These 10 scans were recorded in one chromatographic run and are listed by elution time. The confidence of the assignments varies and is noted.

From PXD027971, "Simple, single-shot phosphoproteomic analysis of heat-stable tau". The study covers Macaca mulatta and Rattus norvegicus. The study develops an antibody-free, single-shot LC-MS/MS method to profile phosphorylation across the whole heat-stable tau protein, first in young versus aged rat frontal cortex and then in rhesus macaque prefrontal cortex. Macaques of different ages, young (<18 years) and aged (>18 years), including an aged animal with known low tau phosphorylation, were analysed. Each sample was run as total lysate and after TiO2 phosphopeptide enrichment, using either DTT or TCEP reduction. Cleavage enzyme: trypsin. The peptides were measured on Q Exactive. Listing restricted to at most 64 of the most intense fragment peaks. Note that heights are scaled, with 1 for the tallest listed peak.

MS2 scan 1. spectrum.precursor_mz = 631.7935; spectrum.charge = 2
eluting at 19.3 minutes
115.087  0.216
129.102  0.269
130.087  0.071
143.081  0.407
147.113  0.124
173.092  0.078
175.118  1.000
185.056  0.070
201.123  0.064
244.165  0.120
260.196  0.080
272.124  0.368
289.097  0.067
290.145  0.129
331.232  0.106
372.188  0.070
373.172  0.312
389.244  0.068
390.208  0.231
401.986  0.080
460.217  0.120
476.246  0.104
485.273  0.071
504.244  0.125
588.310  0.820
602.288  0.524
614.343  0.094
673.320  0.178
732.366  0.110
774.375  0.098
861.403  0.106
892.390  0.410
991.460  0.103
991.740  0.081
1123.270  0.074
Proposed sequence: AAEVC(cam)QQSNQK
Chance of being right: 99%
Runners-up: nothing close
Formula: C49H83N17O20S
Monoisotopic mass: 1261.5721 Da
Backbone bonds with an ion: 6 of 10
Ion assignments: 147.113 y1; 476.246 y4; 732.366 y6; 892.390 y7; 991.460 y8; 143.081 b2; 272.124 b3; 129.102 y1-H2O; 130.087 y1-NH3; 372.188 y3-NH3; 115.087 a2

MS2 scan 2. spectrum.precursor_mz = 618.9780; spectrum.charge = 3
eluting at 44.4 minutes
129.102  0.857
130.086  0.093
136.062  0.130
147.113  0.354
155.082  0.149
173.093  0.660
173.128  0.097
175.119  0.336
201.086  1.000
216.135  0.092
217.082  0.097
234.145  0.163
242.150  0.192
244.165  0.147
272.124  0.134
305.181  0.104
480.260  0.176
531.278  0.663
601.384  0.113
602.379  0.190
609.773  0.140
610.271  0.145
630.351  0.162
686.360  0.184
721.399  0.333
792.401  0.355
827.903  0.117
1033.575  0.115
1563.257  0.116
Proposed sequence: AEAPDKSSHSSKVPEASK
Chance of being right: 90%
Runners-up: nothing close
Formula: C77H127N23O30
Monoisotopic mass: 1853.9119 Da
Backbone bonds with an ion: 8 of 17
Ion assignments: 147.113 y1; 234.145 y2; 305.181 y3; 531.278 y5; 630.351 y6; 686.360 y13++; 792.401 y15++; 201.086 b2; 272.124 b3; 129.102 y1-H2O; 130.086 y1-NH3; 216.135 y2-H2O; 173.093 a2

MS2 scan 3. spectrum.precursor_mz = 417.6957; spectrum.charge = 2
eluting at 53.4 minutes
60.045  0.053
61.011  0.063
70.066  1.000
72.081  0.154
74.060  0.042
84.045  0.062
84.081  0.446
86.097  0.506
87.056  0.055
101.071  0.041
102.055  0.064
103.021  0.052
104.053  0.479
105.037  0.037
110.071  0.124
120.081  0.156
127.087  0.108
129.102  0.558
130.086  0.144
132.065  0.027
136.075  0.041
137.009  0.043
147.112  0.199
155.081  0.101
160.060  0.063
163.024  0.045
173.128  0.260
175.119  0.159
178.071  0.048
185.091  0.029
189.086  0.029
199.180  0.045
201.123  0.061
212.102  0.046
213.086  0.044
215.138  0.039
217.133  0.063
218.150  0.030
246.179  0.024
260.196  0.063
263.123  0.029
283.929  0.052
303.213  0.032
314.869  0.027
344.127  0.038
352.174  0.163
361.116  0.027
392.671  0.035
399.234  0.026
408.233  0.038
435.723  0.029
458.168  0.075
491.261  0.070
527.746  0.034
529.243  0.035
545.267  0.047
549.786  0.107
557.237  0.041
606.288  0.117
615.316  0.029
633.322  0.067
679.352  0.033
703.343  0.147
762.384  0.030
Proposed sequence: MPDMNVK
Chance of being right: 99%
Runners-up: nothing close
Formula: C34H59N9O11S2
Monoisotopic mass: 833.3775 Da
Backbone bonds with an ion: 5 of 6
Ion assignments: 147.112 y1; 246.179 y2; 491.261 y4; 606.288 y5; 703.343 y6; 352.174 y6++; 344.127 b3; 129.102 y1-H2O; 130.086 y1-NH3; 361.116 int(DMN); 458.168 int(PDMN); 557.237 int(PDMNV); 70.066 imm. P; 72.081 imm. V; 84.081 imm. K-NH3; 87.056 imm. N; 104.053 imm. M

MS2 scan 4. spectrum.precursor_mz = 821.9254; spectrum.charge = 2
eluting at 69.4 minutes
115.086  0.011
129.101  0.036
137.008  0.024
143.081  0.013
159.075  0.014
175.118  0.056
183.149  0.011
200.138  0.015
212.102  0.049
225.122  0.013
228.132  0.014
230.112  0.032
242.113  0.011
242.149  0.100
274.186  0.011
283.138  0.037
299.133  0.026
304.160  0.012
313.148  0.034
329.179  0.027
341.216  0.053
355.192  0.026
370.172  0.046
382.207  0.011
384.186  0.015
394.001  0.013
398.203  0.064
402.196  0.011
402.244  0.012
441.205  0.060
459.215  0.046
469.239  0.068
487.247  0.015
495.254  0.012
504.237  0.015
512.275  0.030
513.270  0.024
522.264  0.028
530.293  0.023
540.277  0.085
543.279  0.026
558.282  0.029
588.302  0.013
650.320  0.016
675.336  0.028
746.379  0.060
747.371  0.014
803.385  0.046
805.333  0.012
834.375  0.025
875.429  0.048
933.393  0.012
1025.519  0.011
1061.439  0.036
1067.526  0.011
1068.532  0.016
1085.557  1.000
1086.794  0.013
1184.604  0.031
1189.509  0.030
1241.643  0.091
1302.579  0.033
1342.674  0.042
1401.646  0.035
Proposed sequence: AASATGVPLEASGEQVR
Chance of being right: 99%
Runners-up: nothing close
Formula: C68H115N21O26
Monoisotopic mass: 1641.8322 Da
Backbone bonds with an ion: 13 of 16
Ion assignments: 175.118 y1; 274.186 y2; 402.244 y3; 588.302 y5; 675.336 y6; 746.379 y7; 875.429 y8; 1085.557 y10; 543.279 y10++; 1184.604 y11; 1241.643 y12; 1342.674 y13; 143.081 b2; 230.112 b3; 402.196 b5; 459.215 b6; 558.282 b7; 513.270 y4-H2O; 1067.526 y10-H2O; 1068.532 y10-NH3; 212.102 b3-H2O; 283.138 b4-H2O; 384.186 b5-H2O; 441.205 b6-H2O; 540.277 b7-H2O; 115.086 a2; 530.293 a7; 159.075 int(AS); 200.138 int(QV-CO); 228.132 int(QV); 329.179 int(ATGV)

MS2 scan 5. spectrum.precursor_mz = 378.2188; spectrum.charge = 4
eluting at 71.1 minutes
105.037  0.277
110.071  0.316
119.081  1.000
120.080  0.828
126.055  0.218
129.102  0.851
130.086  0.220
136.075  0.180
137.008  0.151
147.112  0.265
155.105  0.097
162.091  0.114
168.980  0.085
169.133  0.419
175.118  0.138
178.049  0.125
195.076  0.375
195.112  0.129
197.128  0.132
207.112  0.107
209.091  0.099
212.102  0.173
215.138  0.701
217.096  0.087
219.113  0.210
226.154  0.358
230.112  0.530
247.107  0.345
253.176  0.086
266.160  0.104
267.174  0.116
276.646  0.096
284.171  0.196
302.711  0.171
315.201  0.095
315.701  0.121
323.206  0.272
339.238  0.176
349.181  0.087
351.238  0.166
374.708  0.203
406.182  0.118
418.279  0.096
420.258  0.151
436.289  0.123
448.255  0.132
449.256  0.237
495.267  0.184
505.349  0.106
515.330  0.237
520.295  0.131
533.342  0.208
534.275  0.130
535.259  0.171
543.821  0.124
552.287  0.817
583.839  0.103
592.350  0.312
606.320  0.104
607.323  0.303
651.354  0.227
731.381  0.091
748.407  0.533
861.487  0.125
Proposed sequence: TQPPPKLPVGPNHK
Chance of being right: 99%
Runners-up: nothing close
Formula: C69H112N20O18
Monoisotopic mass: 1508.8463 Da
Backbone bonds with an ion: 10 of 13
Source protein: NADH dehydrogenase [ubiquinone] 1 alpha subcomplex subunit 7 (EGK_10039, A0A8J8XV89)
Location: 35-48
Ion assignments: 147.112 y1; 284.171 y2; 495.267 y4; 552.287 y5; 276.646 y5++; 651.354 y6; 748.407 y7; 374.708 y7++; 861.487 y8; 543.821 y10++; 592.350 y11++; 230.112 b2; 129.102 y1-H2O; 130.086 y1-NH3; 266.160 y2-H2O; 535.259 y5-NH3; 731.381 y7-NH3; 583.839 y11-NH3++; 212.102 b2-H2O; 323.206 int(PPK); 339.238 int(PKL); 406.182 int(GPNH); 420.258 int(PPPK); 436.289 int(PPKL); 533.342 int(PPPKL); 110.071 imm. H

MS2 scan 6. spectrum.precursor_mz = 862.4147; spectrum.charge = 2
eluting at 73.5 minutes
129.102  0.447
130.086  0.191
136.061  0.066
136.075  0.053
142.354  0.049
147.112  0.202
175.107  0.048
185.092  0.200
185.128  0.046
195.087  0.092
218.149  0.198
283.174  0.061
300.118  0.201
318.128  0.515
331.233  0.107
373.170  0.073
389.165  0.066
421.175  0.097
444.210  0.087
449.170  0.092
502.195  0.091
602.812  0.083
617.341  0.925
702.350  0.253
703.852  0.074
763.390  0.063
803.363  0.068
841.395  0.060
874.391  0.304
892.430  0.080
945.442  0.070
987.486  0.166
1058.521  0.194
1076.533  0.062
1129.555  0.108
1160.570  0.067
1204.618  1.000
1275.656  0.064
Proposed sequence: TTDMAPSKETEMALAK
Chance of being right: 99%
Runners-up: nothing close
Formula: C71H122N18O27S2
Monoisotopic mass: 1722.8168 Da
Backbone bonds with an ion: 6 of 15
Ion assignments: 147.112 y1; 218.149 y2; 331.233 y3; 1204.618 y11; 602.812 y11++; 1275.656 y12; 703.852 y13++; 318.128 b3; 449.170 b4; 129.102 y1-H2O; 130.086 y1-NH3; 185.092 b2-H2O; 300.118 b3-H2O; 502.195 b5-H2O; 175.107 a2; 421.175 a4; 185.128 int(AL)

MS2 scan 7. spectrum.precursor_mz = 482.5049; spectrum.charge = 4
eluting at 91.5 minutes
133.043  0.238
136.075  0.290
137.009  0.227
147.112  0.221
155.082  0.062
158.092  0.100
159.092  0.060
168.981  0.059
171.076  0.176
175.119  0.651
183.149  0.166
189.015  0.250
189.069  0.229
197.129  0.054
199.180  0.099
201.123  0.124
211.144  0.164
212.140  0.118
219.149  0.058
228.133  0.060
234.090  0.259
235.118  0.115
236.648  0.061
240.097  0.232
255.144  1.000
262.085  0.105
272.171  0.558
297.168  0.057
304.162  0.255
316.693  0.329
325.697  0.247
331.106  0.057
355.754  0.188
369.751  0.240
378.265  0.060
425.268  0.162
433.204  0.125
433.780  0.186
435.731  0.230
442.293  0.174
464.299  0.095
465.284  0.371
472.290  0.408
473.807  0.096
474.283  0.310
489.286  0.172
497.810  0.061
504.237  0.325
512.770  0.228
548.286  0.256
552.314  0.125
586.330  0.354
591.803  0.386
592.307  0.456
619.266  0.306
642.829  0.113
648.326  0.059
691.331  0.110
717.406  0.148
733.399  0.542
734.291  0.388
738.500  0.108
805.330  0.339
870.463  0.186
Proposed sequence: RKIQVLQQQADDAEER
Chance of being right: 99%
Runners-up: nothing close
Formula: C79H135N27O29
Monoisotopic mass: 1925.9919 Da
Backbone bonds with an ion: 10 of 15
Ion assignments: 175.119 y1; 304.162 y2; 433.204 y3; 504.237 y4; 619.266 y5; 734.291 y6; 805.330 y7; 738.500 b6; 369.751 b6++; 433.780 b7++; 497.810 b8++; 158.092 y1-NH3; 425.268 b7-NH3++

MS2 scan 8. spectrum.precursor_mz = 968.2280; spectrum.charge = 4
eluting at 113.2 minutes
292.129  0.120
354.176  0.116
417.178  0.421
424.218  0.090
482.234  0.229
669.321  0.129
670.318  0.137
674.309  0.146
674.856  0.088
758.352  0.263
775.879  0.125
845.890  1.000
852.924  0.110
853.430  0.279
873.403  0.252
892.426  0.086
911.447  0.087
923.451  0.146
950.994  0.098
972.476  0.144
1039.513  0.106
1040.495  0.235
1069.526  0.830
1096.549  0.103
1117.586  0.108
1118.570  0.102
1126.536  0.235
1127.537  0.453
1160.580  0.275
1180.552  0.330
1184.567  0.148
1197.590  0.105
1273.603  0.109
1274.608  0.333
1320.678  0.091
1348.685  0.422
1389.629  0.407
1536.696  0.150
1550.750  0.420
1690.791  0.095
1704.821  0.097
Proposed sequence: RPPEQQQPHHIPTSAPVYQQPQQQPVAQSYGGYK
Chance of being right: 90%
Runners-up: nothing close
Formula: C172H257N51O52
Monoisotopic mass: 3868.9034 Da
Backbone bonds with an ion: 11 of 33
Ion assignments: 424.218 y4; 674.309 y6; 873.403 y8; 972.476 y9; 1069.526 y10; 1197.590 y11; 1550.750 y14; 775.879 y14++; 1348.685 b11; 674.856 b11++; 852.924 b15++; 950.994 b17++; 1096.549 b19++; 1160.580 b20++; 1180.552 y11-NH3; 354.176 int(QQP); 482.234 int(QQQP)
Probably mixed in: ENPGFDFSGAEISGNYTK, 2+, precursor 966.93. Ions: 669.321 y6; 911.447 y8; 1126.536 y11; 1273.603 y12

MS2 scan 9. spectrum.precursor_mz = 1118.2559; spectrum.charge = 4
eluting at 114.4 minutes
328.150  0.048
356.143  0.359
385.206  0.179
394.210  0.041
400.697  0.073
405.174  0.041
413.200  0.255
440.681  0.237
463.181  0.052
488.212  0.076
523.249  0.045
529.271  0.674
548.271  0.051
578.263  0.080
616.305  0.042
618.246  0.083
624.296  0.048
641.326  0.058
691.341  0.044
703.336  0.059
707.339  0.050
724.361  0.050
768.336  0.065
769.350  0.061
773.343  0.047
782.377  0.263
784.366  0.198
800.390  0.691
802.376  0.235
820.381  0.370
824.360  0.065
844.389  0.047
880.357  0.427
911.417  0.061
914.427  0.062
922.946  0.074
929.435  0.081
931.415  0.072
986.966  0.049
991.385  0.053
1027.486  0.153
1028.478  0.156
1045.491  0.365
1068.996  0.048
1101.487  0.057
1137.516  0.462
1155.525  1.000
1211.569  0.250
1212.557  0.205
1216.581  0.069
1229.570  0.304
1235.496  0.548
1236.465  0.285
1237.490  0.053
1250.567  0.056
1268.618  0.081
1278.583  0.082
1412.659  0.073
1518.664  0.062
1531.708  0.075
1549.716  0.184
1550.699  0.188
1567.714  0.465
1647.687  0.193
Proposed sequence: EFQTGKEPQPSPPAQETGYS(ph)TLAQSYPSDLPEEPSSPQER
Chance of being right: 35%
Runners-up: EFQTGKEPQPSPPAQET(ph)GYSTLAQSYPSDLPEEPSSPQER, 20%; EFQTGKEPQPSPPAQETGYST(ph)LAQSYPSDLPEEPSSPQER, 15%; EFQTGKEPQPSPPAQETGYSTLAQS(ph)YPSDLPEEPSSPQER, 10%; none of these, 20%
Ion assignments (top candidate): 529.271 y4; 616.305 y5; 703.336 y6; 800.390 y7; 400.697 y7++; 929.435 y8; 1155.525 y10; 578.263 y10++; 1268.618 y11; 1567.714 y14; 784.366 y14++; 405.174 b3; 691.341 b6; 820.381 b7; 1045.491 b9; 523.249 b9++; 1229.570 b11; 782.377 y7-H2O; 911.417 y8-H2O; 1137.516 y10-H2O; 1549.716 y14-H2O; 1550.699 y14-NH3; 488.212 b4-H2O; 802.376 b7-H2O; 1027.486 b9-H2O; 1028.478 b9-NH3; 1211.569 b11-H2O; 1212.557 b11-NH3; 356.143 int(PEE); 394.210 int(PPAQ); 413.200 int(PSDL); 463.181 int(YPSD); 624.296 int(PPAQET)

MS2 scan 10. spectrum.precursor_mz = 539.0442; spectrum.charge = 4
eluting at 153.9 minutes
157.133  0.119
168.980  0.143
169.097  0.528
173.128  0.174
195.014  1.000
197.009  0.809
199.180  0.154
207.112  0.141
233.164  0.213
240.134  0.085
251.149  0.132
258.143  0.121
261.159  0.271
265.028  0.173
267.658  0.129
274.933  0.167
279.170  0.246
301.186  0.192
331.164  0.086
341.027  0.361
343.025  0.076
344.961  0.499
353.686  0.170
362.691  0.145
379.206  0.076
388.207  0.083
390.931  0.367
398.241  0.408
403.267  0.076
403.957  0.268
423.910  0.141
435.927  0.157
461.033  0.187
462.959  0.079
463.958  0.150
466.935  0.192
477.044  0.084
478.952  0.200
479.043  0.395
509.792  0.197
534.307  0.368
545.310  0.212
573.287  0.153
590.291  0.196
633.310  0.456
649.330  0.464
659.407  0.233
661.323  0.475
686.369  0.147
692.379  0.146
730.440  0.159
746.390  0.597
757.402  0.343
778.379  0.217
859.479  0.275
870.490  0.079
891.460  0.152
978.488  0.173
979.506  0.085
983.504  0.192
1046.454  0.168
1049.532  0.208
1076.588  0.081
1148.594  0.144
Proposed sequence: APPALFGHTLVASLEDMKQK
Chance of being right: 90%
Runners-up: nothing close
Formula: C97H157N25O28S
Monoisotopic mass: 2152.1351 Da
Backbone bonds with an ion: 9 of 19
Ion assignments: 403.267 y3; 534.307 y4; 267.658 y4++; 649.330 y5; 778.379 y6; 891.460 y7; 978.488 y8; 1049.532 y9; 1148.594 y10; 169.097 b2; 258.143 y2-NH3